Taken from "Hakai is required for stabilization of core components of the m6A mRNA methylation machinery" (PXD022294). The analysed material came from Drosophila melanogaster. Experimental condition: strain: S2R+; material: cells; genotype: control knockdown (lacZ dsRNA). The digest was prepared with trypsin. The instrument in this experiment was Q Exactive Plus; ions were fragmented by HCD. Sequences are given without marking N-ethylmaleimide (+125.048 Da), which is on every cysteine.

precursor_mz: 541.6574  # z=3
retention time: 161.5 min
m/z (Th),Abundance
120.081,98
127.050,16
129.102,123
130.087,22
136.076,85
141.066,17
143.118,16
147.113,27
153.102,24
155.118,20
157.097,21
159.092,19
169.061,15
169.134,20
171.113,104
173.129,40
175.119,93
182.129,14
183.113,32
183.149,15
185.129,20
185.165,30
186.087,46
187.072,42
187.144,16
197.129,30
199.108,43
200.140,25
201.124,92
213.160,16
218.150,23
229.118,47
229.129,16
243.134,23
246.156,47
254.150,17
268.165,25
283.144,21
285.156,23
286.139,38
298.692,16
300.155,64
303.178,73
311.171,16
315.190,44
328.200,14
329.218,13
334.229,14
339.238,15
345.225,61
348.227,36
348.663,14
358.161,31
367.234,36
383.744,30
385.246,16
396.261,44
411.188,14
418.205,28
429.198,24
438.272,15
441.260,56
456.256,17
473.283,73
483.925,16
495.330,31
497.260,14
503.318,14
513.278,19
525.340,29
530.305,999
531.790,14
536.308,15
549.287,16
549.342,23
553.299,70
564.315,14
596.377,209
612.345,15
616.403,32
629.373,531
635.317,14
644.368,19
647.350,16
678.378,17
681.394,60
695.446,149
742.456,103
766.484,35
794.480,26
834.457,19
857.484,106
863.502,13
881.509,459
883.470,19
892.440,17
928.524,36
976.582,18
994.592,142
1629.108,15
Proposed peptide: SLKPVAVADLVGQVAR - 0.99
Formula: C72H127N21O21 | Error: -0.7 ppm | Bonds covered: 13 of 15 | Protein: Not1, isoform H (Not1, A0A0B4LEZ3) | Residues: 111-126 | Protein's organism: Drosophila melanogaster | Precursor neutral mass: 1621.950 Da
Fragment assignments: y1 at 175.12 | y2 at 246.16 | y3 at 345.23 | y4 at 473.28 | y5 at 530.31 | y6 at 629.37 | y6++ at 315.19 | y7 at 742.46 | y8 at 857.48 | y9 at 928.52 | b2 at 201.12 | b3 at 329.22 | b5 at 525.34 | b6 at 596.38 | b6++ at 298.69 | b7 at 695.45 | b7++ at 348.23 | b8 at 766.48 | b8++ at 383.74 | b9 at 881.51 | b9++ at 441.26 | b10 at 994.59 | y2-NH3 at 229.13 | y3-NH3 at 328.20 | y4-NH3 at 456.26 | y5-NH3 at 513.28 | y6-NH3 at 612.35 | b2-H2O at 183.11 | b9-H2O at 863.50 | b10-H2O at 976.58 | a2 at 173.13 | int VG-CO at 129.10 | int VA-CO at 143.12 | int VG at 157.10 | int PV-CO at 169.13 | int VA at 171.11 | int LV-CO at 185.17 | int GQ at 186.09 | int AD at 187.07 | int PV at 197.13 | int LV at 213.16 | int DL at 229.12 | int PVA at 268.17 | int VGQ at 285.16 | int VAD at 286.14 | int ADL at 300.16 | int LKP at 339.24 | int PVAV at 367.23 | int KPVA at 396.26 | int PVAVA at 438.27 | int PVAVAD at 553.30